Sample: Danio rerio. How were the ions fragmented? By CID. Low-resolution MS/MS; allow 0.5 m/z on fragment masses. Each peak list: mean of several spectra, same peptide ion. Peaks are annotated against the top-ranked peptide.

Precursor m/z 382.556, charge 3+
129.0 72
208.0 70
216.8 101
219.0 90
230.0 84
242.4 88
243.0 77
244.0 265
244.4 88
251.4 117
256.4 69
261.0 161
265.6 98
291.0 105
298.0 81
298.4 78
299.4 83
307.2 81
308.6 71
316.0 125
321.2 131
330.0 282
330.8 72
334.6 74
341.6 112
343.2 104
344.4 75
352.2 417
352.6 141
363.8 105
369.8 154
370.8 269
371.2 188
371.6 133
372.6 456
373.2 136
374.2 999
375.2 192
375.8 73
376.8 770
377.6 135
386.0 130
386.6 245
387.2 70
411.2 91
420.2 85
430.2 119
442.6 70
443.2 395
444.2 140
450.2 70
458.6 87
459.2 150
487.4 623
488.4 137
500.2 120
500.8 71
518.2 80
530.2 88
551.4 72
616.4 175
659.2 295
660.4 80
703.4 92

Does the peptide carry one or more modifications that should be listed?
None to report.

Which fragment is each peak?
ion	m/z
y3	374.2
parent-H2O^3	376.8
y4	487.4
y6^2	352.2
b5 or b9^2	443.2
b7	659.2
b8^2	386.6
y3 13C	375.2
y5	616.4
y2	261.0
y4 13C	488.4
b10^2	500.2
y8^2	430.2
b6^2	265.6
y6	703.4
b6	530.2
b2	230.0
y1-H2O	129.0
y5^2	308.6

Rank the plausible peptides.
- TKGGVSEILNK (confident, 99%)

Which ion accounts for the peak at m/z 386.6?
Ion b8^2 is the peak at m/z 386.6: the first 8 residues (TKGGVSEI), charge 2+.

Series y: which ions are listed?
y2, y3, y4, y5, y6 and y8.

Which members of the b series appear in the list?
b2, b6, b7, b8 and b10.